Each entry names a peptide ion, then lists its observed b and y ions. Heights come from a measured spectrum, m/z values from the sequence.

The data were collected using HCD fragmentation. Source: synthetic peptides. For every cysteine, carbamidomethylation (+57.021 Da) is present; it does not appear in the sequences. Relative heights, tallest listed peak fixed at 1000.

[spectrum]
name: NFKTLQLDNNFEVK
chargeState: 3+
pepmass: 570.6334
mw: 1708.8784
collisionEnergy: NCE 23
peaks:
147.113 | 170 y1
246.181 | 130 y2
302.676 | 60 b5++
366.706 | 500 b6++
375.224 | 60 y3
375.693 | 60 y6++
390.214 | 100 b3
423.248 | 150 b7++
433.206 | 100 y7++
480.761 | 120 b8++
489.748 | 210 y8++
491.261 | 70 b4
522.292 | 180 y4
537.783 | 20 b9++
553.777 | 40 y9++
594.804 | 50 b10++
604.345 | 350 b5
636.335 | 190 y5
660.843 | 20 y11++
668.338 | 40 b11++
732.404 | 890 b6
732.859 | 40 b12++
750.378 | 590 y6
782.394 | 40 b13++
798.425 | 20 y13++
845.488 | 90 b7
865.405 | 1000 y7
960.515 | 100 b8
978.489 | 640 y8
1074.558 | 20 b9
1106.548 | 20 y9

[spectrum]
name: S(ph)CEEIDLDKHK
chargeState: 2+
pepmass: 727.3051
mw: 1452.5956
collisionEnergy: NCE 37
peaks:
147.113 | 320 y1
284.172 | 1000 y2
328.036 | 180 b2
412.267 | 400 y3
527.294 | 250 y4
640.378 | 290 y5
755.405 | 670 y6
868.489 | 440 y7
997.531 | 540 y8
1126.574 | 150 y9

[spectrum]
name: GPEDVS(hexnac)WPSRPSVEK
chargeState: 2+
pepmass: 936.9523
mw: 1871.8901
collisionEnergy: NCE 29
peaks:
147.113 | 40 y1
155.081 | 40 b2
276.155 | 60 y2
284.124 | 40 b3
399.151 | 200 b4
498.219 | 250 b5
559.309 | 70 y5
899.495 | 1000 y8
1085.574 | 210 y9
1375.685 | 50 y10

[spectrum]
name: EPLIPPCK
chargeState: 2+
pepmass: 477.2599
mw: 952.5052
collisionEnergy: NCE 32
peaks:
147.113 | 10 y1
251.128 | 20 y4++
307.143 | 60 y2
340.187 | 10 b3
404.196 | 150 y3
501.249 | 1000 y4
614.333 | 30 y5
727.417 | 20 y6
824.470 | 10 y7